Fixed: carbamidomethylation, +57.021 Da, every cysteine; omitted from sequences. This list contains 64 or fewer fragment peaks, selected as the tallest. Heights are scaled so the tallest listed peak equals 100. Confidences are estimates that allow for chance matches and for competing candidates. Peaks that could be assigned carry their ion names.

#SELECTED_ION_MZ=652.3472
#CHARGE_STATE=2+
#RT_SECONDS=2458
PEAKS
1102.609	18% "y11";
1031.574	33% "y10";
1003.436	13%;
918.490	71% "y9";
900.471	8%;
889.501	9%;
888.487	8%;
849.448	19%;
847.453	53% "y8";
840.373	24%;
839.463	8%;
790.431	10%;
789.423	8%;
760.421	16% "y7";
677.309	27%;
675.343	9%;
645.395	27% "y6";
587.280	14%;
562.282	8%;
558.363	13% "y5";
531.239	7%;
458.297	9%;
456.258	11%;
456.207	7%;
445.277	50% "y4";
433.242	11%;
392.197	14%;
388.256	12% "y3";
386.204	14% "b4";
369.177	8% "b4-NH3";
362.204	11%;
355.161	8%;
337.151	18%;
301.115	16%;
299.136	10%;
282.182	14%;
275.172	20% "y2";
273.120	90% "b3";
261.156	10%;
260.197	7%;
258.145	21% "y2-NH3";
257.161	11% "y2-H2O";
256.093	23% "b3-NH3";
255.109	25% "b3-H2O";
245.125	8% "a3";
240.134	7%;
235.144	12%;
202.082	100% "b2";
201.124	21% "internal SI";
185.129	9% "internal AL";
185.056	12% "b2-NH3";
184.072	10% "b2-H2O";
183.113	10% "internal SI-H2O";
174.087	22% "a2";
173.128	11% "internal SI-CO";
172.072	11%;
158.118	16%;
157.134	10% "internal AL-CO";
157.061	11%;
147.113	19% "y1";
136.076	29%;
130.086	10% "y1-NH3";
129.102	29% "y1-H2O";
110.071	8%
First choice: NSALASDSIGLQK [near certain, 99%]
Elemental formula: C54H94N16O21
Mass error: +1.5 ppm
Bonds covered: 11 of 12
Organism: Homo sapiens
Neutral mass: 1302.680 Da
Order not shown by the fragments: N1-S2

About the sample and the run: The specimen is from Homo sapiens. Recorded for this sample: clinical group: histologically normal; time: adult; material: urinary bladder; extract: basic reversed-phase peptide fractionation; method: basic reversed-phase fractionation, LTQ Orbitrap Elite; fraction: 02. Ions fragmented via HCD.